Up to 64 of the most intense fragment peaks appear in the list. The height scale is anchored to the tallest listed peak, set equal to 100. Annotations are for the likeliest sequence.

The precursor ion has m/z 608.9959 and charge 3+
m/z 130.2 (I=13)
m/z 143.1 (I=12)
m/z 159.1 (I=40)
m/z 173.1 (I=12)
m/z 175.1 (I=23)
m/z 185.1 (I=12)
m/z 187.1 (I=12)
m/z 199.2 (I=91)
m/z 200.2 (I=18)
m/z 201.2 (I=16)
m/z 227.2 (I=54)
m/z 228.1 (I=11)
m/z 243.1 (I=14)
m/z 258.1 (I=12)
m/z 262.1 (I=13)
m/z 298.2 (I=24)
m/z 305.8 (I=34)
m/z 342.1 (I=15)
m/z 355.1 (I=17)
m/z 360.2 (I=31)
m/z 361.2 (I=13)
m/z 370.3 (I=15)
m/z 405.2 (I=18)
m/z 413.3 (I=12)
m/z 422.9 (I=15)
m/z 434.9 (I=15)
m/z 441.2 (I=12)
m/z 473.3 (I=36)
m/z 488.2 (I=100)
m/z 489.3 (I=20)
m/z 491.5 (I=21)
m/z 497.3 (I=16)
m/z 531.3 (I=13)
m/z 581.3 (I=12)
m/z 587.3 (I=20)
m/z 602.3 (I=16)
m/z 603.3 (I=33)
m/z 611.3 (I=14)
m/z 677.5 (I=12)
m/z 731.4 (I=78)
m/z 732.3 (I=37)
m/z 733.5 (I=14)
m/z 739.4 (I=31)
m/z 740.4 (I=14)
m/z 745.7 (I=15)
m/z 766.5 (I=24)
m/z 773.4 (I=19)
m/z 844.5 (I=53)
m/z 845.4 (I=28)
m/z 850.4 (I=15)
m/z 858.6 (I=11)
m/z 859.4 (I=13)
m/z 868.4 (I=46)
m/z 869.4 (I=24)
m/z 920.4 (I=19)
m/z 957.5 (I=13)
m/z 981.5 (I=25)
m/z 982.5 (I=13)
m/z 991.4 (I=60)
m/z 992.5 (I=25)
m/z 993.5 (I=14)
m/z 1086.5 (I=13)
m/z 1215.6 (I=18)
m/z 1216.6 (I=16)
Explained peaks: 175.1 is y1+ +R, 360.2 is y3+ +AN, 473.3 is y4+ +L, 305.8 is y5++ +H, 739.4 is y6+ +E, 370.3 is y6++, 868.4 is y7+ +E, 434.9 is y7++, 981.5 is y8+ +I, 491.5 is y8++, 531.3 is b4+, 602.3 is b5+ +A, 731.4 is b6+ +E, 844.5 is b7+ +I, 422.9 is b7++, 957.5 is b8+ +I, 1086.5 is b9+ +E, 1215.6 is b10+ +E, 342.1 is y3-H2O+, 850.4 is y7-H2O+, 243.1 is a2+, 732.3 is b6+ isotope, 740.4 is y6+ isotope, 845.4 is b7+ isotope, 869.4 is y7+ isotope, 982.5 is y8+ isotope, 1216.6 is b10+ isotope
Assignment: RNLFAEIIEEHLANR
Match confidence: very high
Competing matches: none found
Molecular formula: C80H129N25O24; Theoretical neutral mass: 1823.9642 Da; Intensity explained: 44%; Protein: Histone PARylation factor 1 (HPF1, Q9NWY4); Taxon: Homo sapiens; Measured neutral mass: 1823.966 Da

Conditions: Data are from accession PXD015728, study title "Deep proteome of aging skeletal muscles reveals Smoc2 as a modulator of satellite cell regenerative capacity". Organism: Homo sapiens. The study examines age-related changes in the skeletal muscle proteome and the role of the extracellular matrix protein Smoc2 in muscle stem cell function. Proteins were proteolysed with trypsin. MS/MS acquired on Orbitrap Fusion Lumos. Expect fragment mass errors of up to 0.5 m/z.